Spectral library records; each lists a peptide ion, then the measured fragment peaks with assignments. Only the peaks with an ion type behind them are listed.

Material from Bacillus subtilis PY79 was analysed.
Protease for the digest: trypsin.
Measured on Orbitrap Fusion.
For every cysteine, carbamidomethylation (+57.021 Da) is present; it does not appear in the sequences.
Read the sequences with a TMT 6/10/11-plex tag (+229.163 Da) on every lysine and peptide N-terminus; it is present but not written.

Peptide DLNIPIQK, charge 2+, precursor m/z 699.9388
mz 230.170 abund 100 cleaved tag
mz 345.198 abund 32 b1
mz 376.276 abund 43 y1
mz 430.287 abund 10 a2
mz 458.282 abund 17 b2
mz 487.307 abund 5 y2-17
mz 504.336 abund 22 y2
mz 544.331 abund 14 a3
mz 572.326 abund 85 b3
mz 617.420 abund 5 y3
mz 657.415 abund 22 a4
mz 685.410 abund 30 b4
mz 714.473 abund 73 y4
mz 782.462 abund 5 b5
mz 827.557 abund 6 y5
mz 895.545 abund 4 b6
mz 1054.683 abund 5 y7
mz 1398.876 abund 40 precursor
Conf.: secure

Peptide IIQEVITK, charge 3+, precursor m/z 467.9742
mz 101.071 abund 6 immonium Q
mz 102.055 abund 7 immonium E
mz 230.171 abund 47 cleaved tag
mz 315.260 abund 13 a1
mz 343.255 abund 41 b1
mz 376.277 abund 52 y1
mz 428.345 abund 4 a2
mz 456.340 abund 51 b2
mz 459.314 abund 3 y2-18
mz 477.325 abund 88 y2
mz 556.403 abund 7 a3
mz 572.399 abund 2 y3-18
mz 584.399 abund 60 b3
mz 590.409 abund 52 y3
mz 685.447 abund 29 a4
mz 689.479 abund 4 y4
mz 696.415 abund 3 b4-17
mz 713.442 abund 100 b4
mz 784.515 abund 5 a5
mz 812.510 abund 15 b5
Conf.: secure

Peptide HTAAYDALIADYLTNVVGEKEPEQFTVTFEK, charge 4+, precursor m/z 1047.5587
mz 110.072 abund 2 immonium H
mz 120.081 abund 3 immonium F
mz 136.076 abund 8 immonium Y
mz 216.098 abund 2 int. TN
mz 230.171 abund 19 cleaved tag
mz 279.098 abund 2 int. YD
mz 300.156 abund 2 int. DAL
mz 315.168 abund 2 int. TNV
mz 350.136 abund 3 int. AYD
mz 355.162 abund 2 int. PEQ
mz 367.230 abund 3 b1
mz 376.277 abund 12 y1
mz 468.279 abund 3 b2
mz 487.309 abund 3 y2-18
mz 505.320 abund 7 y2
mz 539.316 abund 7 b3
mz 544.331 abund 2 int. GEK
mz 610.353 abund 13 b4
mz 628.844 abund 2 b10(2+)
mz 643.399 abund 2 int. VGEK
mz 652.389 abund 9 y3
mz 673.374 abund 5 int. GEKE
mz 745.421 abund 3 a5
mz 753.437 abund 17 y4
mz 773.421 abund 8 b5
mz 852.504 abund 7 y5
mz 888.444 abund 69 b6
mz 931.487 abund 5 a7
mz 953.552 abund 7 y6
mz 959.481 abund 100 b7
mz 1044.570 abund 9 a8
mz 1072.564 abund 52 b8
mz 1100.621 abund 4 y7
mz 1185.648 abund 18 b9
mz 1228.682 abund 2 y8
mz 1371.713 abund 23 b11
mz 1454.773 abund 8 y10
mz 1941.075 abund 4 y12
mz 2070.111 abund 2 y13
mz 2127.137 abund 15 y14
mz 2226.207 abund 16 y15
mz 2325.280 abund 3 y16
mz 2439.314 abund 5 y17
mz 2540.360 abund 6 y18
Conf.: secure

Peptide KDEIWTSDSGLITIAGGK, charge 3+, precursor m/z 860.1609
mz 159.092 abund 4 immonium W
mz 187.145 abund 7 int. IT-28
mz 215.140 abund 3 int. IT
mz 230.171 abund 32 cleaved tag
mz 376.277 abund 13 y1
mz 433.299 abund 11 y2
mz 490.320 abund 41 y3
mz 544.334 abund 3 y4-17
mz 561.358 abund 65 y4
mz 587.430 abund 5 b1
mz 674.442 abund 23 y5
mz 702.457 abund 38 b2
mz 775.490 abund 40 y6
mz 803.505 abund 13 a3
mz 831.500 abund 52 b3
mz 888.574 abund 13 y7
mz 902.499 abund 2 b12(2+)
mz 916.589 abund 23 a4
mz 944.018 abund 4 b13-18(2+)
mz 944.582 abund 39 b4
mz 1001.650 abund 2 y8
mz 1102.667 abund 24 a5
mz 1130.662 abund 35 b5
mz 1145.710 abund 2 y10
mz 1203.717 abund 6 a6
mz 1213.698 abund 14 b6-18
mz 1231.708 abund 21 b6
mz 1300.728 abund 6 b7-18
mz 1318.743 abund 10 b7
mz 1415.761 abund 10 b8-18
mz 1433.768 abund 83 b8
mz 1492.808 abund 7 a9
mz 1502.793 abund 14 b9-18
mz 1520.798 abund 32 b9
mz 1549.829 abund 13 a10
mz 1559.817 abund 48 b10-18
mz 1577.823 abund 100 b10
mz 1662.912 abund 21 a11
mz 1672.896 abund 3 b11-18
mz 1690.893 abund 27 b11
Conf.: secure

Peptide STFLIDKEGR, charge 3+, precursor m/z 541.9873
mz 120.081 abund 4 immonium F
mz 158.093 abund 2 y1-17
mz 175.119 abund 4 y1
mz 230.171 abund 21 cleaved tag
mz 232.141 abund 11 y2
mz 289.208 abund 2 a1
mz 317.203 abund 6 b1
mz 418.251 abund 5 b2
mz 537.325 abund 3 a3
mz 565.320 abund 15 b3
mz 650.409 abund 2 a4
mz 678.404 abund 14 b4
mz 701.417 abund 2 y4-17
mz 718.443 abund 21 y4
mz 791.489 abund 3 b5
mz 816.444 abund 5 y5-17
mz 833.470 abund 4 y5
mz 906.517 abund 14 b6
mz 929.526 abund 2 y6-17
mz 946.553 abund 5 y6
mz 1059.637 abund 4 y7
mz 1206.701 abund 6 y8
mz 1263.775 abund 5 b7
mz 1307.761 abund 5 y9
mz 1364.823 abund 6 a8
mz 1392.818 abund 10 b8
mz 1623.951 abund 100 precursor
Conf.: secure